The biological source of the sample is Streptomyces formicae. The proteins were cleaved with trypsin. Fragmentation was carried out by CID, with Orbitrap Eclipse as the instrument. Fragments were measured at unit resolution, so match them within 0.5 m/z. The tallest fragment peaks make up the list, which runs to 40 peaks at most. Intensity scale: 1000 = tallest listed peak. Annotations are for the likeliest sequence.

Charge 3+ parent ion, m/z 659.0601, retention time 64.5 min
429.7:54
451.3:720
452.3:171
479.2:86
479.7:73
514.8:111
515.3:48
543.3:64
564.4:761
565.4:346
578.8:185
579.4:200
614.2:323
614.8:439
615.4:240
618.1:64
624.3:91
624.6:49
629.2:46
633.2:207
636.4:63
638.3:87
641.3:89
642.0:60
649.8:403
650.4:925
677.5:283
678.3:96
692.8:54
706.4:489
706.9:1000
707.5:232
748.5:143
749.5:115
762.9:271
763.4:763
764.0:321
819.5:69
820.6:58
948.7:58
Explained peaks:
y1 +K[+304.2071] 451.3
y2 +L 564.4
y3 +I 677.5
y4 +A 748.5
y5 +A 819.5
b3 +[+304.2071]-M[+15.9949]AT 624.3
b5++ +PH 429.7
b7++ +VA 514.8
b8++ +G 543.3
b9++ +A 578.8
b10++ +A 614.8
b11++ +A 649.8
b12++ +I 706.4
b13++ +L 763.4
b6++ or y12-H2O+++ 479.2
y2 13C 565.4
y3 13C 678.3
Putative IDs:
* [+304.2071]-M[+15.9949]ATPHVAGAAAILK[+304.2071] (98%)
Modifications: a TMTpro tag on the N-terminus, oxidation on M1 and a TMTpro tag on K14 | Formula: C76[13C]14H153N19[15N]4O23S | Precursor mass error: +0.2 ppm | Bonds covered: 9 of 13 | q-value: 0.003 | Neutral mass: 1974.158 Da